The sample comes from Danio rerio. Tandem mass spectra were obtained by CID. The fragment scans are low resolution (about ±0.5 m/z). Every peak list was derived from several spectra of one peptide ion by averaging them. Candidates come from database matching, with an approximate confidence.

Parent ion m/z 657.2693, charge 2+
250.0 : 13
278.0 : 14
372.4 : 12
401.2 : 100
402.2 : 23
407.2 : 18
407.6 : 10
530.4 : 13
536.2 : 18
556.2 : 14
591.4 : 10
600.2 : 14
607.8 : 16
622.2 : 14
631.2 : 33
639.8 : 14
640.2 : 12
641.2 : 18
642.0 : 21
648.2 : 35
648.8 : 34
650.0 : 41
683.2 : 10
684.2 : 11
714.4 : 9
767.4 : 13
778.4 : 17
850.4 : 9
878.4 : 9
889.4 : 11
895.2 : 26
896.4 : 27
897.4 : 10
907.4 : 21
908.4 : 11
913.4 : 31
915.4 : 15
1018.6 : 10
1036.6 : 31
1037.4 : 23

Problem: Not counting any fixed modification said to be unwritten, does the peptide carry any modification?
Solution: Yes. Modification entry: oxidation on M5.

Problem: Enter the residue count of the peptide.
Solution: Residues: 10.

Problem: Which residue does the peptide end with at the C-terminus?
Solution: Residue: arginine (R).

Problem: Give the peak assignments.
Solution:
278.0  b(2)
401.2  y(3)
402.2  y(3) isotope
407.2  b(3)
530.4  y(4)
536.2  b(4)
600.2  y(9)^2
631.2  y(5)
648.2  precursor-H2O^2
683.2  b(5)
778.4  y(6)
889.4  y(7)-H2O
896.4  b(7)-NH3
897.4  b(7)-NH3 isotope
907.4  y(7)
908.4  y(7) isotope
913.4  b(7)
1036.6  y(8)
1037.4  y(8) isotope

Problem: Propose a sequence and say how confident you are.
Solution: NYEEM(ox)TEPER
How sure: almost certain

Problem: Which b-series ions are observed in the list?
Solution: b2, b3, b4, b5 and b7.

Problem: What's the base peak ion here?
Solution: m/z: 401.2 | Ion: y(3) | Description: the last 3 residues (PER), charge 1+